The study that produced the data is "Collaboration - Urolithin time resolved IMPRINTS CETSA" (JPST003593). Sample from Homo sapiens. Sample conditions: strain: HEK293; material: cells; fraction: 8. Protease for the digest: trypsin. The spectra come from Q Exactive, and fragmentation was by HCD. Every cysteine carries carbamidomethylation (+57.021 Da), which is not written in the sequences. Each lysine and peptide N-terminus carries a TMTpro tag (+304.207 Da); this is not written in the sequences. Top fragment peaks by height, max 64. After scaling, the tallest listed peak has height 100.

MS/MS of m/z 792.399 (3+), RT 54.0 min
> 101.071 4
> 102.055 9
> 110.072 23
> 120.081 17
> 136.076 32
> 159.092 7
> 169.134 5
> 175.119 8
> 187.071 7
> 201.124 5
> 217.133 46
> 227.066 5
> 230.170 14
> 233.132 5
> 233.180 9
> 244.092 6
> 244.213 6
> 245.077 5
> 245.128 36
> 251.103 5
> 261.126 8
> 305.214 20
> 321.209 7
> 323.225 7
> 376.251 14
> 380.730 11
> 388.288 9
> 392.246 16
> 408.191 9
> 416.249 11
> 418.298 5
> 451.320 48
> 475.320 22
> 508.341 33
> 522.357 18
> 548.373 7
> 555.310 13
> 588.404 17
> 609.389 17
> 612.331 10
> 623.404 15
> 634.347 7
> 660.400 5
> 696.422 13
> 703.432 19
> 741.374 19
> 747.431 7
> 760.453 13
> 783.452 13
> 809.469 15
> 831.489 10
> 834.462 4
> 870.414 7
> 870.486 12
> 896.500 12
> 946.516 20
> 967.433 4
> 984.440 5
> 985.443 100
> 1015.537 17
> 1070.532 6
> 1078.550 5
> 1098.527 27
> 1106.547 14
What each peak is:
| m/z | ion |
|---|---|
| 451.320 | y1 +K |
| 508.341 | y2 +G |
| 609.389 | y3 +T |
| 696.422 | y4 +S |
| 783.452 | y5 +S |
| 870.486 | y6 +S |
| 392.246 | b1 +S |
| 555.310 | b2 +Y |
| 612.331 | b3 +G |
| 741.374 | b4 +E |
| 870.414 | b5 +E |
| 985.443 | b6 +D |
| 1098.527 | b7 +I |
| 1015.537 | y7-18 |
| 967.433 | b6-18 |
| 1070.532 | a7 |
| 187.071 | int(GE) |
| 217.133 | int(PF-28) |
| 227.066 | int(ED-18) |
| 245.077 | int(ED) |
| 245.128 | int(PF) |
| 251.103 | int(YS) |
| 408.191 | int(PFY) |
| 102.055 | immonium E |
| 120.081 | immonium F |
| 136.076 | immonium Y |
| 305.214 | cleaved tag |
Interpretation: SYGEEDIPFYSSSTGK (confident)
Modifications: only the fixed ones
Elemental formula: C94[13C]14H161N19[15N]4O36
Share of listed intensity explained: 59%
Cleavages seen: 13 of 15
Protein: Histone-lysine N-methyltransferase 2A (KMT2A, Q03164)
Organism: Homo sapiens
Neutral mass: 2374.175 Da
Order not fixed by the main ion series: P8-Y10